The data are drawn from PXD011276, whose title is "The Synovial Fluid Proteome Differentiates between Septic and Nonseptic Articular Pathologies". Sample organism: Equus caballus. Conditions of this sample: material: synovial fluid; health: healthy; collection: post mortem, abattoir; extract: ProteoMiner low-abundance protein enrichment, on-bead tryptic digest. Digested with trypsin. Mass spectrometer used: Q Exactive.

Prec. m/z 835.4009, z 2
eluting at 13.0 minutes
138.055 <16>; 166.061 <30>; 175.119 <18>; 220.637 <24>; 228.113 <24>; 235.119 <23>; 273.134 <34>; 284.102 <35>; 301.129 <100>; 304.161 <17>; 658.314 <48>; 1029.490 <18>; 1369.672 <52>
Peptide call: YHPDKNKEPGAEER, fairly high, 90%
Molecular formula: C71H108N22O25; Theoretical neutral mass: 1668.7856 Da; Mass error: +1.0 ppm; Matched intensity: 71%; Cleavages seen: 5 of 13; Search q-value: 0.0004; Taxon: Equus caballus
Labelled peaks:
mz,ion
301.129,b2
1369.672,y12
658.314,y6
273.134,a2
235.119,internal HP
1029.490,y9
175.119,y1
304.161,y2